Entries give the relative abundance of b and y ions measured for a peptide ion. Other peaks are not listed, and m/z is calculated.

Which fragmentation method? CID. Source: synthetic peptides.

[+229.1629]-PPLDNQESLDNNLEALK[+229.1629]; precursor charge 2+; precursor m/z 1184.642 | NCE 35
376.276, 0.17 [y(1)]
424.276, 0.01 [b(2)]
489.360, 0.14 [y(2)]
537.360, 0.09 [b(3)]
560.397, 0.27 [y(3)]
652.387, 1.00 [b(4)]
689.440, 0.15 [y(4)]
766.430, 0.11 [b(5)]
801.930, 0.03 [y(12)++]
802.524, 0.09 [y(5)]
894.488, 0.12 [b(6)]
916.567, 0.08 [y(6)]
1023.531, 0.34 [b(7)]
1030.609, 0.81 [y(7)]
1110.563, 0.12 [b(8)]
1145.636, 0.13 [y(8)]
1223.647, 0.12 [b(9)]
1258.720, 0.06 [y(9)]
1338.674, 0.74 [b(10)]
1345.752, 0.28 [y(10)]
1452.717, 0.07 [b(11)]
1474.795, 0.08 [y(11)]
1566.760, 0.07 [b(12)]
1602.854, 0.02 [y(12)]
1679.844, 0.09 [b(13)]
1716.897, 0.57 [y(13)]
1808.886, 0.17 [b(14)]
1831.923, 0.04 [y(14)]
1879.923, 0.11 [b(15)]
1993.008, 0.17 [b(16)]

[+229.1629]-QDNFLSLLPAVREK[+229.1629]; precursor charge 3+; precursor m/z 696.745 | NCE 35
331.213, 0.03 [y(3)++]
358.229, 0.15 [b(1)]
376.276, 0.23 [y(1)]
380.748, 0.02 [y(4)++]
464.793, 0.54 [y(6)++]
473.256, 0.69 [b(2)]
505.318, 0.22 [y(2)]
521.335, 0.16 [y(7)++]
577.877, 0.11 [y(8)++]
587.299, 0.24 [b(3)]
621.393, 0.14 [y(9)++]
661.419, 0.20 [y(3)]
677.935, 0.32 [y(10)++]
734.367, 0.36 [b(4)]
751.469, 0.20 [y(11)++]
760.488, 0.07 [y(4)]
792.459, 0.14 [b(12)++]
808.490, 0.62 [y(12)++]
831.525, 0.04 [y(5)]
847.451, 0.16 [b(5)]
856.980, 0.29 [b(13)++]
866.004, 0.77 [y(13)++]
928.578, 1.00 [y(6)]
934.483, 0.29 [b(6)]
1041.662, 0.14 [y(7)]
1047.567, 0.27 [b(7)]
1154.746, 0.07 [y(8)]
1160.651, 0.27 [b(8)]
1241.778, 0.11 [y(9)]
1354.862, 0.03 [y(10)]
1501.930, 0.01 [y(11)]

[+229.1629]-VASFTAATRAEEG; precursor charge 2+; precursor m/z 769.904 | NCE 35
329.239, 0.23 [b(1)]
400.276, 0.15 [b(2)]
487.308, 0.14 [b(3)]
561.263, 0.04 [y(5)]
567.827, 0.25 [b(9)++]
570.270, 0.01 [y(11)++]
603.346, 0.06 [b(10)++]
634.376, 0.11 [b(4)]
662.310, 0.06 [y(6)]
667.867, 0.65 [b(11)++]
732.388, 1.00 [b(12)++]
733.348, 0.11 [y(7)]
735.424, 0.17 [b(5)]
804.385, 0.12 [y(8)]
806.461, 0.20 [b(6)]
877.498, 0.20 [b(7)]
905.432, 0.18 [y(9)]
978.546, 0.09 [b(8)]
1052.501, 0.15 [y(10)]
1139.533, 0.27 [y(11)]
1210.570, 0.54 [y(12)]

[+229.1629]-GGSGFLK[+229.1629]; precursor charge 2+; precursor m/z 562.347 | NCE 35
287.192, 0.12 [b(1)]
344.213, 0.11 [b(2)]
347.228, 0.04 [y(4)++]
376.276, 1.00 [y(1)]
390.744, 0.04 [y(5)++]
431.245, 0.14 [b(3)]
488.267, 0.16 [b(4)]
489.360, 0.36 [y(2)]
635.335, 0.45 [b(5)]
636.428, 0.14 [y(3)]
693.450, 0.21 [y(4)]
748.419, 0.36 [b(6)]
780.482, 0.11 [y(5)]
837.503, 0.20 [y(6)]

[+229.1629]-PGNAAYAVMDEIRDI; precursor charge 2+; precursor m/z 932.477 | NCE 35
384.244, 0.04 [b(2)]
403.230, 0.08 [y(3)]
495.750, 0.02 [y(8)++]
498.287, 0.12 [b(3)]
516.314, 0.25 [y(4)]
569.324, 0.13 [b(4)]
612.800, 0.07 [y(10)++]
640.362, 0.18 [b(5)]
645.357, 0.46 [y(5)]
648.319, 0.02 [y(11)++]
683.837, 0.03 [y(12)++]
740.859, 0.04 [y(13)++]
760.384, 0.09 [y(6)]
769.369, 0.03 [y(14)++]
803.425, 0.23 [b(6)]
809.416, 0.30 [b(13)++]
866.930, 1.00 [b(14)++]
874.462, 0.27 [b(7)]
891.424, 0.13 [y(7)]
973.530, 0.24 [b(8)]
990.492, 0.06 [y(8)]
1061.530, 0.08 [y(9)]
1104.571, 0.11 [b(9)]
1219.598, 0.44 [b(10)]
1224.593, 0.10 [y(10)]
1295.630, 0.07 [y(11)]
1348.641, 0.22 [b(11)]
1366.667, 0.04 [y(12)]
1461.724, 0.03 [b(12)]
1480.710, 0.03 [y(13)]
1537.732, 0.03 [y(14)]
1617.826, 0.01 [b(13)]

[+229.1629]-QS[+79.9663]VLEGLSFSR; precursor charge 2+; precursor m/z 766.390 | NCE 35
262.151, 0.01 [y(2)]
305.171, 0.01 [y(5)++]
333.682, 0.02 [y(6)++]
358.229, 0.16 [b(1)]
409.219, 0.05 [y(3)]
496.251, 0.15 [y(4)]
504.280, 0.02 [y(9)++]
525.227, 0.08 [b(2)]
587.779, 0.06 [y(10)++]
609.336, 0.06 [y(5)]
624.296, 0.08 [b(3)]
666.357, 0.54 [y(6)]
737.380, 1.00 [b(4)]
795.400, 0.20 [y(7)]
866.422, 0.23 [b(5)]
908.484, 0.31 [y(8)]
923.444, 0.03 [b(6)]
1007.552, 0.50 [y(9)]
1036.528, 0.08 [b(7)]
1123.560, 0.02 [b(8)]
1174.550, 0.05 [y(10)]
1357.660, 0.07 [b(10)]

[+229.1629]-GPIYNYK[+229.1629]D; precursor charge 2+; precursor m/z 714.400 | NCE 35
287.192, 0.14 [b(1)]
384.244, 0.02 [b(2)]
491.303, 0.14 [y(2)]
497.328, 0.14 [b(3)]
571.308, 0.04 [y(7)++]
647.882, 1.00 [b(7)++]
654.366, 0.18 [y(3)]
660.392, 0.20 [b(4)]
768.409, 0.24 [y(4)]
774.435, 0.17 [b(5)]
931.472, 0.33 [y(5)]
937.498, 0.10 [b(6)]
1044.556, 0.03 [y(6)]
1141.609, 0.27 [y(7)]

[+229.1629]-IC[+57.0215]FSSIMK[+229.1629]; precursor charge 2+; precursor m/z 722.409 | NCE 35
343.254, 0.39 [b(1)]
376.276, 0.35 [y(1)]
503.285, 0.32 [b(2)]
507.316, 0.50 [y(2)]
620.400, 0.20 [y(3)]
650.353, 0.23 [b(3)]
707.432, 0.36 [y(4)]
737.385, 0.16 [b(4)]
794.464, 0.41 [y(5)]
824.417, 0.22 [b(5)]
937.501, 0.30 [b(6)]
941.533, 0.33 [y(6)]
1068.542, 0.26 [b(7)]
1101.563, 1.00 [y(7)]

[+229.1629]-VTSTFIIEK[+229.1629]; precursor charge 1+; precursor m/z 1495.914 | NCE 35
430.286, 0.03 [b(2)]
505.318, 0.21 [y(2)]
517.318, 0.08 [b(3)]
618.366, 0.58 [b(4)]
731.486, 0.17 [y(4)]
765.434, 0.70 [b(5)]
878.518, 1.00 [b(6)]
979.603, 0.08 [y(6)]
991.603, 0.49 [b(7)]
1066.635, 0.08 [y(7)]
1120.645, 0.39 [b(8)]
1167.682, 0.17 [y(8)]

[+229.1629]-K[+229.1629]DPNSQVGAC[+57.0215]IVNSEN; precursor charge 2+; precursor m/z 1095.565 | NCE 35
562.247, 0.01 [y(5)]
587.428, 0.12 [b(1)]
642.869, 0.06 [b(8)++]
678.388, 0.11 [b(9)++]
702.455, 1.00 [b(2)]
758.403, 0.29 [b(10)++]
814.945, 0.46 [b(11)++]
835.361, 0.02 [y(7)]
864.479, 0.61 [b(12)++]
913.551, 0.12 [b(4)]
921.501, 0.24 [b(13)++]
963.420, 0.03 [y(9)]
965.017, 0.09 [b(14)++]
1000.583, 0.04 [b(5)]
1029.538, 0.52 [b(15)++]
1062.488, 0.03 [y(10)]
1128.641, 0.18 [b(6)]
1227.710, 0.34 [b(7)]
1277.579, 0.01 [y(12)]
1284.731, 0.07 [b(8)]
1355.768, 0.17 [b(9)]
1488.675, 0.19 [y(14)]
1515.799, 0.04 [b(10)]
1628.883, 0.06 [b(11)]
1727.951, 0.05 [b(12)]